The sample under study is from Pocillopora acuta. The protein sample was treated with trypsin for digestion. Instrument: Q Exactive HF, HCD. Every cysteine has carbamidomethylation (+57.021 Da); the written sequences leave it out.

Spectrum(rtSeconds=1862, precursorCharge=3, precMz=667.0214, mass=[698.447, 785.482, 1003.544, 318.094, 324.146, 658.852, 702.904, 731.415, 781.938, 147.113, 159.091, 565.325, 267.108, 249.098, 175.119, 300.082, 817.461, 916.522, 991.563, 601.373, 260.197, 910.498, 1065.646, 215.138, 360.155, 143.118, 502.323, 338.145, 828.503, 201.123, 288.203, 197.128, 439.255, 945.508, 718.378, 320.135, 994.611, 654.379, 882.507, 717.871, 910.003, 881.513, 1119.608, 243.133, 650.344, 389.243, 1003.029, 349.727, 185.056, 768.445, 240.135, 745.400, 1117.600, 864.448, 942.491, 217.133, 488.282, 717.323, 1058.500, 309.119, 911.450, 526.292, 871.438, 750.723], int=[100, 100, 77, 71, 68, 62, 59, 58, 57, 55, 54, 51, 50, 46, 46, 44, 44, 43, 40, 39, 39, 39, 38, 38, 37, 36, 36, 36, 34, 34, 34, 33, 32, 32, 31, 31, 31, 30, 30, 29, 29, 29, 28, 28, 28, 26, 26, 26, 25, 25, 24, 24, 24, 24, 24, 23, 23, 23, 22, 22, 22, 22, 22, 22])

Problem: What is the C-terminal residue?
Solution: Lysine, K.

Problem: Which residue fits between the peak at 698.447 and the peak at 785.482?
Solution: Between the peaks lies a gap of 87.035, matching serine (S), for which the residue mass is 87.032.

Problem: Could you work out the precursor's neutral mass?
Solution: That works out to 1998.042 Da: (m/z − 1.00728) × 3.

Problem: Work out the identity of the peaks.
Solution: 147.11: y1 +K | 260.20: y2 +L | 389.24: y3 +E | 502.32: y4 +I | 698.45: y6 +PV | 349.73: y6 2+ | 785.48: y7 +S | 916.52: y8 +M | 1003.54: y9 +S | 1117.60: y10 +N | 717.87: y13 2+ +PGY | 324.15: b2 +WH | 565.33: b4 +KI | 768.45: y7-NH3 | 864.45: b7-H2O | 439.26: int. PVIE | 159.09: imm(W) | 718.38: y13 2+ iso1

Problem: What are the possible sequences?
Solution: WHKIPGYNSMSPVIELK (0.99)

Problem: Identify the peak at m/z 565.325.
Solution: m/z 565.325 is identified as b4, representing the first 4 residues (WHKI), charge 1+.

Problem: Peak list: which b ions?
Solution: b2 and b4.

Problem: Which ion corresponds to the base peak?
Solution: The peak at m/z 698.447 belongs to y6, i.e. the last 6 residues (PVIELK), charge 1+.